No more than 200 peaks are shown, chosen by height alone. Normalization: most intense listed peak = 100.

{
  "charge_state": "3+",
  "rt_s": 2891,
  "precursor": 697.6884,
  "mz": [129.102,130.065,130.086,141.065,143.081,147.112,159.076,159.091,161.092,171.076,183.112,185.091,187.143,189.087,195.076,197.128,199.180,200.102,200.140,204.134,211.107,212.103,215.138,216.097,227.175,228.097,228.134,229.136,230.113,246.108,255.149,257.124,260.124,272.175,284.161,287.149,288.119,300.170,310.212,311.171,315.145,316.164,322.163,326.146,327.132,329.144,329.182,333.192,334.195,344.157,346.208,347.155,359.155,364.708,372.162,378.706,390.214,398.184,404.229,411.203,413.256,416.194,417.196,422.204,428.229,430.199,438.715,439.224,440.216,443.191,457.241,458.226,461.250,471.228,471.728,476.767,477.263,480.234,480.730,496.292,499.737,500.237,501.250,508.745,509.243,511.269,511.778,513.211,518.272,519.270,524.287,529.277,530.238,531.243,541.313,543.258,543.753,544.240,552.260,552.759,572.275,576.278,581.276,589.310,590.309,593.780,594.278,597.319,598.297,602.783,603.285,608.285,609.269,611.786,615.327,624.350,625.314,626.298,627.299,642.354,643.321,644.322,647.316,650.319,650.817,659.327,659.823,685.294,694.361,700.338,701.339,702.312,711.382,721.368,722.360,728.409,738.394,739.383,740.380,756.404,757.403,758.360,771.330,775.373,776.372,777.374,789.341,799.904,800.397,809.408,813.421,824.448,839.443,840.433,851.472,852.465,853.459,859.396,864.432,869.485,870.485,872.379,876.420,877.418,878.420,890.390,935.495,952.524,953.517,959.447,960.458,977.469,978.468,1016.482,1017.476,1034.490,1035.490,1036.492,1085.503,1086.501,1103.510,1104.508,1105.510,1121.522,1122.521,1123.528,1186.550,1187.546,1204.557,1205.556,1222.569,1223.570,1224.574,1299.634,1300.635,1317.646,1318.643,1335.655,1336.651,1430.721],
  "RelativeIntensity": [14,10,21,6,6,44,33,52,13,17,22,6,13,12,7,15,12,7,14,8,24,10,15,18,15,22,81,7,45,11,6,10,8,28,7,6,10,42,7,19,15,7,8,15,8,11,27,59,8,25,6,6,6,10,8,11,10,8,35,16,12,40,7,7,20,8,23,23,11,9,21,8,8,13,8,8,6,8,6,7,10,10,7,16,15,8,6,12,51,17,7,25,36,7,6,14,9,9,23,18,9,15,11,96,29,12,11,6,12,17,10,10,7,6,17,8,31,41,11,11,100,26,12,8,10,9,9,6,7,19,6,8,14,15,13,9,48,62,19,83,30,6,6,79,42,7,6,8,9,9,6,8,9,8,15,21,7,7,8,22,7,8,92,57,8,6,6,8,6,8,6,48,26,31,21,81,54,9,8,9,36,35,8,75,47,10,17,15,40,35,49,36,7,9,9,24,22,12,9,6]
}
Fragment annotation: y1 (147.112); y2 (333.192); y3 (404.229); y4 (518.272); y5 (589.310); y6 (775.373); y7 (876.420); y7 2+ (438.715); y8 (977.469); y9 (1034.490); y10 (1121.522); y11 (1222.569); y11 2+ (611.786); y12 (1335.655); b2 (228.134); b3 (329.182); b4 (457.241); b5 (643.321); b6 (756.404); b7 (869.485); y1-H2O (129.102); y1-NH3 (130.086); y2-NH3 (316.164); y4-NH3 (501.250); y7-NH3 (859.396); y7-NH3 2+ (430.199); y8-H2O 2+ (480.234); y9-H2O (1016.482); y9-H2O 2+ (508.745); y10-H2O (1103.510); y10-H2O 2+ (552.260); y11-H2O (1204.557); y11-H2O 2+ (602.783); y12-H2O (1317.646); y12-H2O 2+ (659.327); y13-H2O (1430.721); b2-NH3 (211.107); b3-H2O (311.171); b4-NH3 (440.216); b5-H2O (625.314); b5-NH3 (626.298); b6-H2O (738.394); b6-NH3 (739.383); b7-H2O (851.472); b7-NH3 (852.465); b8-H2O (952.524); a2 (200.140); a5 (615.327); a6 (728.409); GT-H2O internal (141.065); GT internal (159.076); TS-CO internal (161.092); TS-H2O internal (171.076); LT-CO internal (187.143); TS internal (189.087); LT-H2O internal (197.128); LL-CO internal (199.180); TQ-H2O internal (212.103); LT internal (215.138); NT internal (216.097); LL internal (227.175); TSG-H2O internal (228.097); TQ internal (230.113); TSG internal (246.108); ANA internal (257.124); GTT internal (260.124); WL-CO internal (272.175); QW-CO internal (287.149); TE[+57.0215] internal (288.119); WL internal (300.170); QW internal (315.145); NTQ-H2O internal (326.146); NTQ internal (344.157); TSGT internal (347.155); TE[+57.0215]A internal (359.155); TQW-H2O internal (398.184); WLL internal (413.256); TQW internal (416.194); QWL internal (428.229); E[+57.0215]ANA internal (443.191); TQWL internal (529.277); NTQW internal (530.238); QWLL internal (541.313); imm. W (159.091); b2 13C (229.136); y2 13C (334.195); TQW internal 13C (417.196); y9-H2O 2+ 13C (509.243); NTQW internal 13C (531.243); y10-H2O 2+ 13C (552.759); y5 13C (590.309); y11-H2O 2+ 13C (603.285); b5-NH3 13C (627.299); b5 13C (644.322); y12-H2O 2+ 13C (659.823); b6-NH3 13C (740.380); b6 13C (757.403); y6 13C (776.372); y6 13C2 (777.374); b7 13C (870.485); y7 13C (877.418); y7 13C2 (878.420); y8 13C (978.468); y9-H2O 13C (1017.476); y9 13C (1035.490); y9 13C2 (1036.492); y10-H2O 13C (1104.508); y10-H2O 13C2 (1105.510); y10 13C (1122.521); y10 13C2 (1123.528); y11-H2O 13C (1205.556); y11 13C (1223.570); y11 13C2 (1224.574); y12-H2O 13C (1318.643); y12 13C (1336.651)
Assignment: INTQWLLTSGTTE[+57.0215]ANAWK (probable)
Modifications: carbamidomethylation on E13; Precursor error: +0.0 ppm; Share of listed intensity explained: 79%; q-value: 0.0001; Protein: Streptavidin (P22629); Protein positions: 128-145; Stretches of unproven order: I1-N2

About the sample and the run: Material from Mus musculus was analysed. Protein cleavage by trypsin. Instrument and fragmentation method: Orbitrap Eclipse, HCD.